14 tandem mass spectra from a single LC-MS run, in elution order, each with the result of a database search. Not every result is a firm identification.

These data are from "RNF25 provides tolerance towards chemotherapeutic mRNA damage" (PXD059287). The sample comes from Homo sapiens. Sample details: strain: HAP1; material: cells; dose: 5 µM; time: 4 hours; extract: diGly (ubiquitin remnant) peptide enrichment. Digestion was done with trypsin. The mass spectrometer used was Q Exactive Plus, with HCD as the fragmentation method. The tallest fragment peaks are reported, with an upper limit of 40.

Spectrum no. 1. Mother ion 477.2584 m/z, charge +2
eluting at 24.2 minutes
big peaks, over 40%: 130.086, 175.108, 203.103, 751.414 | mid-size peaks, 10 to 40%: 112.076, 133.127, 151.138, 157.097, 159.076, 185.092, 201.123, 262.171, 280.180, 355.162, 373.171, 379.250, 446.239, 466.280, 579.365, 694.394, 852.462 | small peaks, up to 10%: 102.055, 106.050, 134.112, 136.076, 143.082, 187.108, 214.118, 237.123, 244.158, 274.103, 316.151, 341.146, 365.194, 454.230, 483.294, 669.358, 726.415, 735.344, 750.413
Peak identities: 151.138 y1 +K[Label:2H(4)], 280.180 y2 +E, 379.250 y3 +V, 466.280 y4 +S, 579.365 y5 +I, 694.394 y6 +D, 751.414 y7 +G, 852.462 y8 +T, 203.103 b2 +TT, 133.127 y1-18, 134.112 y1-17, 262.171 y2-18, 185.092 b2-18, 175.108 a2, 159.076 internal-TG, 187.108 internal-SV, 201.123 internal-IS, 274.103 internal-TGD, 316.151 internal-DIS, 373.171 internal-GDIS, 102.055 Imm-E
Best match: TTGDISVEK[Label:2H(4)] [99%]
Monoisotopic mass: 952.5015 Da
Explained intensity: 66%
Source protein: Serine/threonine-protein kinase N1 (PKN1, Q16512)
Position in protein: 544-552
Observed mass: 952.502 Da
Stretches of unproven order: none

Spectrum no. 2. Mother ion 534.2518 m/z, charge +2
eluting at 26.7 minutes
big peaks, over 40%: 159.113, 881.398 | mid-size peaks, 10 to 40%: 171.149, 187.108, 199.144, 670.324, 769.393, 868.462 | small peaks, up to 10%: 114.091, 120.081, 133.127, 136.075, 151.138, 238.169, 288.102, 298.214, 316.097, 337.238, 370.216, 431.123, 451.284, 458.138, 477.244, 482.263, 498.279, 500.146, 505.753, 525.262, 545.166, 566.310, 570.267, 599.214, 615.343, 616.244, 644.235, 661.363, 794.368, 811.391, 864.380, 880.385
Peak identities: 151.138 y1 +K[+4.0251], 238.169 y2 +S, 337.238 y3 +V, 451.284 y4 +N, 566.310 y5 +D, 794.368 y6 +C[+125.0477], 881.398 y7 +S, 187.108 b2 +SV, 133.127 y1-18, 864.380 y7-17, 599.214 b5-18, 159.113 a2, 288.102 internal-SC[+125.0477]-28, 316.097 internal-SC[+125.0477], 431.123 internal-SC[+125.0477]D, 458.138 internal-C[+125.0477]DN, 545.166 internal-SC[+125.0477]DN
Best match: SVSC[+125.0477]DNVSK[+4.0251] [90%]
Source protein: Integrator complex subunit 12 (INTS12, Q96CB8)
Position in protein: 376-384
Observed mass: 1066.489 Da

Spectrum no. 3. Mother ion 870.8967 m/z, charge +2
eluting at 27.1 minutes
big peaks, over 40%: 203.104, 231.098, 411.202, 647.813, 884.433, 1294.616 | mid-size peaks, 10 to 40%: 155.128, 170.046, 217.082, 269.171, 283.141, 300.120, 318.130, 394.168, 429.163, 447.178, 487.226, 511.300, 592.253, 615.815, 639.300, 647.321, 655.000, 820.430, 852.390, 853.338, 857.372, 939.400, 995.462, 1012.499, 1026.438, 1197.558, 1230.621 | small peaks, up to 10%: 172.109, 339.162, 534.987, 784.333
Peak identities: 155.128 y1 +K[Label:13C(6)15N(2)], 269.171 y2 +N, 511.300 y4 +LE, 884.433 y7 +PM[Oxidation]E, 1012.499 y8 +Q, 1197.558 y10 +GQ, 1294.616 y11 +P, 647.813 y11(2+), 231.098 b2 +TE, 318.130 b3 +S, 447.178 b4 +E, 857.372 b8, 820.430 y7-64, 995.462 y8-17, 1230.621 y11-64, 615.815 y11-64(2+), 639.300 y11-17(2+), 300.120 b3-18, 429.163 b4-18, 203.104 a2, 217.082 internal-ES, 283.141 internal-PGQ, 411.202 internal-PGQQ, 487.226 internal-PM[Oxidation]EL
Best match: TESEPGQQPM[Oxidation]ELENK[Label:13C(6)15N(2)] [99%]
Monoisotopic mass: 1739.7763 Da
Explained intensity: 86%
Source protein: FAST kinase domain-containing protein 5, mitochondrial (FASTKD5, Q7L8L6)
Position in protein: 646-660
Observed mass: 1739.779 Da
Stretches of unproven order: T1-E2, G6-Q7, P9-E11, L12-E13

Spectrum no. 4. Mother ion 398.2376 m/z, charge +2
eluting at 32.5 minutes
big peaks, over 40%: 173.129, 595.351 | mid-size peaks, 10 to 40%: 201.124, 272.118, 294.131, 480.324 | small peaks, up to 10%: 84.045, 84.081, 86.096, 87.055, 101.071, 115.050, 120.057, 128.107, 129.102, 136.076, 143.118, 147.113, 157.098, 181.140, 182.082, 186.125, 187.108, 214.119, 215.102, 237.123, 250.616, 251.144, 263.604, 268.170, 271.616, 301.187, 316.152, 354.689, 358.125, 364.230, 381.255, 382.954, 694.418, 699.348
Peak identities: 181.140 y1 +R[Label:13C(6)], 268.170 y2 +S, 381.255 y3 +L, 480.324 y4 +V, 595.351 y5 +D, 694.418 y6 +V, 201.124 b2 +TV, 316.152 b3 +D, 251.144 y2-17, 364.230 y3-17, 173.129 a2, 187.108 internal-VD-28, 215.102 internal-VD, 86.096 Imm-L/I
Best match: TVDVLSR[Label:13C(6)] [99%]
Monoisotopic mass: 794.4593 Da
Explained intensity: 64%
Source protein: Cell division cycle 7-related protein kinase (CDC7, O00311)
Position in protein: 313-319
Observed mass: 794.461 Da
Stretches of unproven order: none

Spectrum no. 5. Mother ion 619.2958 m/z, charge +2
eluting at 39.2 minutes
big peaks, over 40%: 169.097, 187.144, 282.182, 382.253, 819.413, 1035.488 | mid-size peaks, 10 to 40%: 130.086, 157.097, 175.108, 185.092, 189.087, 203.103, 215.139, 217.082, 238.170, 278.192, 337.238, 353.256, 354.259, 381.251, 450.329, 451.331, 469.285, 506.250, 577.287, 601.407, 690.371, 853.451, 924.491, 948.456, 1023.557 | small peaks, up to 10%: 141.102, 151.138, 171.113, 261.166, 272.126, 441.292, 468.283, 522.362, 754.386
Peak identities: 278.192 y2 +PR[+6.0201], 506.250 y3 +C[+125.0477], 577.287 y4 +A, 690.371 y5 +L, 819.413 y6 +E, 948.456 y7 +E, 1035.488 y8 +S, 203.103 b2 +TT, 261.166 y2-17, 185.092 b2-18, 272.126 b3-18, 175.108 a2
Best match: TTSEELAC[+125.0477]PR[+6.0201] [90%]
Source protein: Exportin-6 (XPO6, Q96QU8)
Position in protein: 152-161
Observed mass: 1236.577 Da

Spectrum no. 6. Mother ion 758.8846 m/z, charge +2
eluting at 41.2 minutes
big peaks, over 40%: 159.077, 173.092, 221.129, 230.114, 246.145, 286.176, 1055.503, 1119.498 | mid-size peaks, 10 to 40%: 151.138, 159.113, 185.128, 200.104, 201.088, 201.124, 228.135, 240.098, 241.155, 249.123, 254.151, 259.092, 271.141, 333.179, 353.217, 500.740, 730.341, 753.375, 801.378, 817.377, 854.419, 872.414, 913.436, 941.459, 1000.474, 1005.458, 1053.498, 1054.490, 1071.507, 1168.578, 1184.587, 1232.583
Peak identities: 246.145 y2 +VQ, 333.179 y3 +S, 159.077 b2 +SA, 230.114 b3 +A, 730.341 b6 +EEK[GG], 801.378 b7 +A, 872.414 b8 +A, 1000.474 b9 +Q, 500.740 b9(2+), 1071.507 b10 +A, 1184.587 b11 +L, 228.135 y2-18, 1053.498 b10-18, 1054.490 b10-17, 271.141 internal-AAQ
Best match: SAAEEK[GG]AAQALSVQ [99%]
Monoisotopic mass: 1515.7529 Da
Explained intensity: 38%
Source protein: Reduced folate transporter (SLC19A1, P41440)
Position in protein: 474-487
Observed mass: 1515.755 Da
Peptide ends: one end was not made by the enzyme
Stretches of unproven order: S1-A2, E4-K6, V13-Q14

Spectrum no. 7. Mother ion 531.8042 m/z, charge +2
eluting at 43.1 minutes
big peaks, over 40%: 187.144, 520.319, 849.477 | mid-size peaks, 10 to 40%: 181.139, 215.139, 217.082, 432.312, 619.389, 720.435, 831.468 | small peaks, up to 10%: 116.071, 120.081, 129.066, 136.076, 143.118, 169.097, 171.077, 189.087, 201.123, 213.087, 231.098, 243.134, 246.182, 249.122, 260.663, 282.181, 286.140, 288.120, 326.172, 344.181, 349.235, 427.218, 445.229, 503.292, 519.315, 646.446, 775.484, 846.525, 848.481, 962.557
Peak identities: 432.312 y4, 646.446 y6 +TL, 775.484 y7 +E, 846.525 y8 +A, 217.082 b2 +TD, 288.120 b3 +A, 189.087 a2
Best match: TDAETLPALK[Label:2H(4)] [65%]
Observed mass: 1061.594 Da

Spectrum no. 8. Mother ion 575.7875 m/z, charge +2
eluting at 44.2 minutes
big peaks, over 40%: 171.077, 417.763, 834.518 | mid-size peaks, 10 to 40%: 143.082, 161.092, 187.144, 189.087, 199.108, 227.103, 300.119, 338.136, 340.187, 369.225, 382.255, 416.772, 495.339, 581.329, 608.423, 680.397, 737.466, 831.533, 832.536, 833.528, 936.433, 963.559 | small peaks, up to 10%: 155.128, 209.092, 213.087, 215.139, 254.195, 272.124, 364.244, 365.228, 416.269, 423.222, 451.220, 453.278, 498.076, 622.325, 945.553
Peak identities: none made
Best match: no confident match
Observed mass: 1149.560 Da

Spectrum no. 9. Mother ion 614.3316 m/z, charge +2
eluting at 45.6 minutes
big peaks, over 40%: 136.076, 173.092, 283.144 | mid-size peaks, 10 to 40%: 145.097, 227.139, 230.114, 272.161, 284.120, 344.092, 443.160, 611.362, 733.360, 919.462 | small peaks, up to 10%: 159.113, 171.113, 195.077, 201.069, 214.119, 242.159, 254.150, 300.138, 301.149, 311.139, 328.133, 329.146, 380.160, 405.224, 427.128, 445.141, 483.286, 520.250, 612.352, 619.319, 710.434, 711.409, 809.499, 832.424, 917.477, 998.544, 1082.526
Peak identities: none made
Best match: no peptide assigned
Observed mass: 1226.649 Da

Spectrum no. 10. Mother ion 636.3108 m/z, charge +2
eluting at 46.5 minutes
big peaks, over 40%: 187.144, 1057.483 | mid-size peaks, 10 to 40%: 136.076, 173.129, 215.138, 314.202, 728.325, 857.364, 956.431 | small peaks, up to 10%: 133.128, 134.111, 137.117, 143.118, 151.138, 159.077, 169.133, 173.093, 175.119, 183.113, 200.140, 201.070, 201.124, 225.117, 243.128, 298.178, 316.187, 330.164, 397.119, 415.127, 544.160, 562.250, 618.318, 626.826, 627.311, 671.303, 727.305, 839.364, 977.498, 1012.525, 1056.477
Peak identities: 151.138 y1 +K[+4.0251], 314.202 y2 +Y, 671.303 y4 +C[+125.0477]E, 728.325 y5 +G, 857.364 y6 +E, 956.431 y7 +V, 1057.483 y8 +T, 215.138 b2 +TL, 316.187 b3 +T, 133.128 y1-18, 134.111 y1-17, 839.364 y6-18, 298.178 b3-18, 187.144 a2, 627.311 prec-18(2+), 173.129 internal-TV-28, 183.113 internal-TV-18, 201.124 internal-TV, 330.164 internal-TVE, 397.119 internal-EGC[+125.0477]-18, 415.127 internal-EGC[+125.0477], 136.076 Imm-Y
Best match: TLTVEGC[+125.0477]EYK[+4.0251] [90%]
Source protein: Proteasome activator complex subunit 4 (PSME4, Q14997)
Position in protein: 952-961
Observed mass: 1270.607 Da

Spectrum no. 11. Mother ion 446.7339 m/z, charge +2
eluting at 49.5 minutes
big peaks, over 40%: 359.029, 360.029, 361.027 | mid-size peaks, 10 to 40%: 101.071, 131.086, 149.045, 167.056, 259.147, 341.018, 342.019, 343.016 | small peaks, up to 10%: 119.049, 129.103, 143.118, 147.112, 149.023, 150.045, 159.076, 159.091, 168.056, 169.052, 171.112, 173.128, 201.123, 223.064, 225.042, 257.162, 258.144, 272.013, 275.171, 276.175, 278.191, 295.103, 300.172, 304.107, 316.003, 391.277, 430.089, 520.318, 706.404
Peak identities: 278.191 y2 +PR[Label:13C(6)], 391.277 y3 +I, 520.318 y4 +E, 706.404 y5 +W, 159.076 a2, 159.091 Imm-W
Best match: DAWEIPR[Label:13C(6)] [75%]
Observed mass: 891.453 Da

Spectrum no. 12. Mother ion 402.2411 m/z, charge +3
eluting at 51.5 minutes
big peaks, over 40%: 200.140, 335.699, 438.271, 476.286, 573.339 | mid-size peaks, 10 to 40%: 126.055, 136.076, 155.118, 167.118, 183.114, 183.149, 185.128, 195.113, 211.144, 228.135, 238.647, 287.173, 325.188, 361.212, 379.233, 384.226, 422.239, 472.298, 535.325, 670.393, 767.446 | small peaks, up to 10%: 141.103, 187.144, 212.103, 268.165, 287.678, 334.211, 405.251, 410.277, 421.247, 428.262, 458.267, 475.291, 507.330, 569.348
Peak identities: 185.128 y1 +R[Label:13C(6)15N(4)], 379.233 y3 +PP, 476.286 y4 +P, 238.647 y4(2+), 573.339 y5 +P, 287.173 y5(2+), 670.393 y6 +P, 335.699 y6(2+), 767.446 y7 +P, 384.226 y7(2+), 228.135 b2 +NL, 325.188 b3 +P, 438.271 b4 +L, 535.325 b5 +P, 167.118 y1-18, 421.247 b4-17, 200.140 a2, 410.277 a4, 507.330 a5, 183.149 internal-LP-28, 195.113 internal-PP, 211.144 internal-LP, 405.251 internal-PLPP
Best match: NLPLPPPPPPR[Label:13C(6)15N(4)] [99%]
Monoisotopic mass: 1203.7003 Da
Explained intensity: 79%
Source protein: Heterogeneous nuclear ribonucleoprotein K (HNRNPK, P61978)
Position in protein: 306-316
Observed mass: 1203.701 Da
Stretches of unproven order: N1-L2

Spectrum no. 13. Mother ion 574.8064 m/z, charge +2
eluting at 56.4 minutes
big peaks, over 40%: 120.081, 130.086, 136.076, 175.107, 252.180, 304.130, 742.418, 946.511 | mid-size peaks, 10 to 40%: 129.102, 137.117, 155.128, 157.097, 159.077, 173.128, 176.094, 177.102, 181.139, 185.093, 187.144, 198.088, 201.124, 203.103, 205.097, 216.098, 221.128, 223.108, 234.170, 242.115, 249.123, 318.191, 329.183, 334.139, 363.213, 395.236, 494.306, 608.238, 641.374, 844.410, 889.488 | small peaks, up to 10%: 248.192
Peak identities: 181.139 y1 +R[Label:13C(6)], 395.236 y3 +VD, 494.306 y4 +V, 641.374 y5 +F, 742.418 y6 +T, 889.488 y7 +F, 946.511 y8 +G, 203.103 b2 +TT, 185.093 b2-18, 242.115 b3-18, 175.107 a2, 159.077 internal-TG, 177.102 internal-GF-28, 205.097 internal-GF, 221.128 internal-FT-28, 249.123 internal-FT, 120.081 Imm-F
Best match: TTGFTFVVDR[Label:13C(6)] [99%]
Monoisotopic mass: 1147.5969 Da
Explained intensity: 52%
Source protein: Lysocardiolipin acyltransferase 1 (LCLAT1, Q6UWP7)
Position in protein: 235-244
Observed mass: 1147.598 Da
Stretches of unproven order: V8-D9

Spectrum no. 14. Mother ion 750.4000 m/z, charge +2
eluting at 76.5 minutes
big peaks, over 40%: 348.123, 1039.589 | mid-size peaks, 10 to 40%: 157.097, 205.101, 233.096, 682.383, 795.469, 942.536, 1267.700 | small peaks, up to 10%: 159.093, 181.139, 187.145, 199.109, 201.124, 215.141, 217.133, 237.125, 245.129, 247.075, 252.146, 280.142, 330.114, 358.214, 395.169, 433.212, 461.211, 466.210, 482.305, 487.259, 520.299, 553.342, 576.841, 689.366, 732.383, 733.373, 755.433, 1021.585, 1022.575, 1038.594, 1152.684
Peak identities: 181.139 y1 +R[Label:13C(6)], 482.305 y4 +STL, 553.342 y5 +A, 682.383 y6 +E, 795.469 y7 +L, 942.536 y8 +F, 1039.589 y9 +P, 520.299 y9(2+), 1152.684 y10 +L, 576.841 y10(2+), 1267.700 y11 +D, 233.096 b2 +TM, 348.123 b3 +D, 461.211 b4 +L, 1021.585 y9-18, 330.114 b3-18, 205.101 a2, 433.212 a4, 187.145 internal-TL-28, 215.141 internal-TL, 217.133 internal-PF-28, 245.129 internal-PF, 247.075 internal-MD, 358.214 internal-LPF, 487.259 internal-PFLE
Best match: TMDLPFLEASTLR[Label:13C(6)] [99%]
Monoisotopic mass: 1498.7797 Da
Explained intensity: 86%
Source protein: 1-phosphatidylinositol 4,5-bisphosphate phosphodiesterase gamma-1 (PLCG1, P19174)
Position in protein: 227-239
Observed mass: 1498.785 Da
Stretches of unproven order: T1-M2, S10-L12